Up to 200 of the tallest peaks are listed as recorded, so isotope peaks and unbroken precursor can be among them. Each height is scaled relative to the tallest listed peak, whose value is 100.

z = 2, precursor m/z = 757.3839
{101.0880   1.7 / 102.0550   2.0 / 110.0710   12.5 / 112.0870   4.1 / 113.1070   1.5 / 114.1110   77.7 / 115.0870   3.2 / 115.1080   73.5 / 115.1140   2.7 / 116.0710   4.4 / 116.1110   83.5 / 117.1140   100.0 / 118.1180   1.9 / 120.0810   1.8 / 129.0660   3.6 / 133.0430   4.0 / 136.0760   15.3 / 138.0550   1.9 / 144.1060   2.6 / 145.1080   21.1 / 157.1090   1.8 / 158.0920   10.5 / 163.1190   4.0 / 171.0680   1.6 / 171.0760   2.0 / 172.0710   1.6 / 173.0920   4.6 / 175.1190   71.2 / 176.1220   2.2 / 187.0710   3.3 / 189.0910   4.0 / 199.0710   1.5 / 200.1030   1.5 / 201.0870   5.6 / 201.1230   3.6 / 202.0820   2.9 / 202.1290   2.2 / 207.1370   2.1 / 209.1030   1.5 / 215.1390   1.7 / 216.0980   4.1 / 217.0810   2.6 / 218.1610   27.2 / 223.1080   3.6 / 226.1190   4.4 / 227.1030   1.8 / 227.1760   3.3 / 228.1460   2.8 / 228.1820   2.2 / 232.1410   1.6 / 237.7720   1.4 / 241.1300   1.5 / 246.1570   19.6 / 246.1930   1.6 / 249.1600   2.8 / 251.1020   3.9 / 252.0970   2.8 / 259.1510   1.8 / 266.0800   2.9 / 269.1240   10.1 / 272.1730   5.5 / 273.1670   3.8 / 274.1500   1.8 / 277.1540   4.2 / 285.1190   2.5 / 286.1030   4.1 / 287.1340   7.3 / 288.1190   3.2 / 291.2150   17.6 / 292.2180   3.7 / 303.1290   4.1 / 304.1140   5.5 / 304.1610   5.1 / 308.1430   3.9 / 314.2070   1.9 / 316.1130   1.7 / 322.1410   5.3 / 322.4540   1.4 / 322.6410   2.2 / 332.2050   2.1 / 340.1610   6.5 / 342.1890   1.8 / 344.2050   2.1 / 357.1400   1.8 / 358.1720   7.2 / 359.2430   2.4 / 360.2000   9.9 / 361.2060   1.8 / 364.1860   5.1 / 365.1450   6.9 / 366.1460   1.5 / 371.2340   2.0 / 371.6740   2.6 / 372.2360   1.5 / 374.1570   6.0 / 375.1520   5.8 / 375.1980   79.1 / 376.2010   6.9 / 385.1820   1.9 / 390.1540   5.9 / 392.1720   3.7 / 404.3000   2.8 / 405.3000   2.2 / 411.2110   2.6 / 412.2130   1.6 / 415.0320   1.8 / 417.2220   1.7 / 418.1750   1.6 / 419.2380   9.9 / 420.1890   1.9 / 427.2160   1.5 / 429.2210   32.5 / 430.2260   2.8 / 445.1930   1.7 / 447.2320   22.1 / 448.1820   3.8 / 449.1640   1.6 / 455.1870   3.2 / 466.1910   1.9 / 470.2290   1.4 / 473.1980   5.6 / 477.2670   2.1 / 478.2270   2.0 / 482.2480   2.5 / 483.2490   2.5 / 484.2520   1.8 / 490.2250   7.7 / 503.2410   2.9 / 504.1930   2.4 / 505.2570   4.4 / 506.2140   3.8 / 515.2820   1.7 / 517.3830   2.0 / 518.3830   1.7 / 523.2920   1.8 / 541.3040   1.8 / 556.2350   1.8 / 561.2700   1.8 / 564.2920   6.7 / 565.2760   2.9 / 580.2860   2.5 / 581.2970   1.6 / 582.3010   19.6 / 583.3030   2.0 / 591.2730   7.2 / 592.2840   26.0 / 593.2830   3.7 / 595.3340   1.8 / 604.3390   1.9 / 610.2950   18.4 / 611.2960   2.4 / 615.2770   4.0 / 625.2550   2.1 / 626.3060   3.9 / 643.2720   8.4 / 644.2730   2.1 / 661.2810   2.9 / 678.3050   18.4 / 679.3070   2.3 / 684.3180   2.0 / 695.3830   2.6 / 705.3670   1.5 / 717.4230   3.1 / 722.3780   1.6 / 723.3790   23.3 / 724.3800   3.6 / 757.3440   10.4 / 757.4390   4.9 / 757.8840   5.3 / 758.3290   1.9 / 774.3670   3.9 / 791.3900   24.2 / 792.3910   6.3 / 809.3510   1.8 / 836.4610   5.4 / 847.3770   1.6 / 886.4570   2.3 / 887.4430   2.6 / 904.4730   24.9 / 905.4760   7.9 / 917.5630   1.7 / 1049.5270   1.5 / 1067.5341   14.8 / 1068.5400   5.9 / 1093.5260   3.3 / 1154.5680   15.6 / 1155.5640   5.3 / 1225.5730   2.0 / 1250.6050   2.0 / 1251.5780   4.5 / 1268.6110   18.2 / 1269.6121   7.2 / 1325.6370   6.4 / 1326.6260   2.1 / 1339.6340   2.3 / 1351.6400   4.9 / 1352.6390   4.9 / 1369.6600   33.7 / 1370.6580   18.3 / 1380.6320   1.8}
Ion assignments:
m/z 175.12: y(1)
m/z 304.16: y(2)
m/z 375.20: y(3)
m/z 490.23: y(4)
m/z 591.27: y(5)
m/z 678.31: y(6)
m/z 791.39: y(7)
m/z 904.47: y(8)
m/z 1067.53: y(9)
m/z 1154.57: y(10)
m/z 1268.61: y(11)
m/z 246.16: b(1)
m/z 360.20: b(2)
m/z 447.23: b(3)
m/z 610.30: b(4)
m/z 723.38: b(5)
m/z 836.46: b(6)
m/z 157.11: y(1)-H2O
m/z 158.09: y(1)-NH3
m/z 287.13: y(2)-NH3
m/z 358.17: y(3)-NH3
m/z 473.20: y(4)-NH3
m/z 661.28: y(6)-NH3
m/z 774.37: y(7)-NH3
m/z 886.46: y(8)-H2O
m/z 887.44: y(8)-NH3
m/z 1049.53: y(9)-H2O
m/z 1250.61: y(11)-H2O
m/z 1251.58: y(11)-NH3
m/z 342.19: b(2)-H2O
m/z 429.22: b(3)-H2O
m/z 592.28: b(4)-H2O
m/z 705.37: b(5)-H2O
m/z 218.16: a(1)
m/z 332.21: a(2)
m/z 419.24: a(3)
m/z 582.30: a(4)
m/z 695.38: a(5)
m/z 173.09: int AE-CO
m/z 187.07: int N(deam)A
m/z 199.07: int TN(deam)-H2O
m/z 201.09: int AE
m/z 201.12: int LS
m/z 202.08: int NS
m/z 217.08: int TN(deam)
m/z 223.11: int SY-CO
m/z 227.18: int LL
m/z 249.16: int YL-CO
m/z 251.10: int SY
m/z 277.15: int YL
m/z 286.10: int STN(deam)-H2O
m/z 288.12: int TN(deam)A
m/z 304.11: int STN(deam)
m/z 314.21: int LLS
m/z 316.11: int N(deam)AE
m/z 364.19: int SYL
m/z 365.15: int NSY
m/z 375.15: int STN(deam)A
m/z 477.27: int SYLL
m/z 478.23: int NSYL
m/z 102.06: E immonium
m/z 112.09: R-NH3 immonium
m/z 136.08: Y immonium
m/z 145.11: tag ion
m/z 114.11: reporter ion
m/z 115.11: reporter ion
m/z 115.11: reporter ion
m/z 116.11: reporter ion
m/z 117.11: reporter ion
m/z 118.12: reporter ion isotope
m/z 176.12: y(1) isotope
m/z 361.21: b(2) isotope
m/z 366.15: int NSY isotope
m/z 376.20: y(3) isotope
m/z 430.23: b(3)-H2O isotope
m/z 583.30: a(4) isotope
m/z 593.28: b(4)-H2O isotope
m/z 611.30: b(4) isotope
m/z 679.31: y(6) isotope
m/z 724.38: b(5) isotope
m/z 792.39: y(7) isotope
m/z 905.48: y(8) isotope
m/z 1068.54: y(9) isotope
m/z 1155.56: y(10) isotope
m/z 1269.61: y(11) isotope
Match: (itraq4)-TNSYLLSTN(deam)AER
Confidence: almost certain
Not ruled out: none
Modifications: an iTRAQ 4-plex tag on the N-terminus and deamidation on N9
Chemical formula: C61[13C]3H104N17[15N]O24
Calculated mass: 1512.7542 Da
Error: -0.6 ppm
Explained intensity: 73%
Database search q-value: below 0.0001
Protein match: Tektin-2 (Tekt2, Q922G7)
Organism: Mus musculus
Neutral mass: 1512.753 Da
Residues the ladder does not order: none

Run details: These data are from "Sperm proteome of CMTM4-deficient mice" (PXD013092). The sample analysed here came from Mus musculus. Conditions of this sample: material: sperm; itraq mix: Cmtm4 knockout and wild type. The proteins underwent trypsin digestion. Tandem mass spectra were obtained on Q Exactive.